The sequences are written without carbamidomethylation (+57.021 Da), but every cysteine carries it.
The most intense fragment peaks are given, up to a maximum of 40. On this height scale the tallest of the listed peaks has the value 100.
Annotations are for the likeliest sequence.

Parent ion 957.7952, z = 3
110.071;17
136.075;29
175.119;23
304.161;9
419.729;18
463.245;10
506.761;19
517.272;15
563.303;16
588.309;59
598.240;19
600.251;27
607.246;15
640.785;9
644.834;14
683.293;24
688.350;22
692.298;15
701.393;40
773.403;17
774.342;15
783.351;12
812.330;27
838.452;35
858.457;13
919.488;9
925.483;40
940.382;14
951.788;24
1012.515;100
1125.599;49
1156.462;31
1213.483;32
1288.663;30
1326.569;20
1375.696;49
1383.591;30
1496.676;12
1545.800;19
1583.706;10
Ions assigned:
mz,ion
175.119,y1 +R
304.161,y2 +E
517.272,y4 +NV
588.309,y5 +A
701.393,y6 +I
838.452,y7 +H
419.729,y7++
925.483,y8 +S
463.245,y8++
1012.515,y9 +S
506.761,y9++
1125.599,y10 +L
563.303,y10++
1288.663,y11 +Y
644.834,y11++
1375.696,y12 +S
688.350,y12++
1545.800,y14 +GL
773.403,y14++
858.457,y16++ +GL
600.251,b4
812.330,b6 +PD
940.382,b7 +Q
1156.462,b9 +TD
1213.483,b10 +G
607.246,b10++
1326.569,b11 +L
1383.591,b12 +G
692.298,b12++
1496.676,b13 +L
1583.706,b14 +S
598.240,b10-H2O++
683.293,b12-H2O++
783.351,b14-H2O++
951.788,prec-H2O+++
110.071,Imm-H
136.075,Imm-Y
Peptide call: (fo)-NWRDPDQTDGLGLSYLSSHIANVER
Chance of being right: 0.90
Not ruled out: none
PTMs: formylation on the N-terminus | Molecular formula: C123H187N37O43 | Monoisotopic mass: 2870.3583 Da | Error: +1.9 ppm | Intensity explained: 97% | Bonds covered: 18 of 24 | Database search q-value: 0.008 | Protein match: Gelsolin (GSN, P06396) | Species: Homo sapiens | Observed mass: 2870.364 Da | Stretches of unproven order: N1-D4, P5-D6, T8-D9, N22-V23

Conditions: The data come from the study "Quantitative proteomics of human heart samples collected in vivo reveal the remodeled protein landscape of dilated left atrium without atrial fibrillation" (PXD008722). Species sampled: Homo sapiens. Recorded for this sample: material: right atrium biopsy; clinical group: mitral valve regurgitation; fraction: 1. Proteolysis: trypsin. Instrument and fragmentation method: Q Exactive, HCD.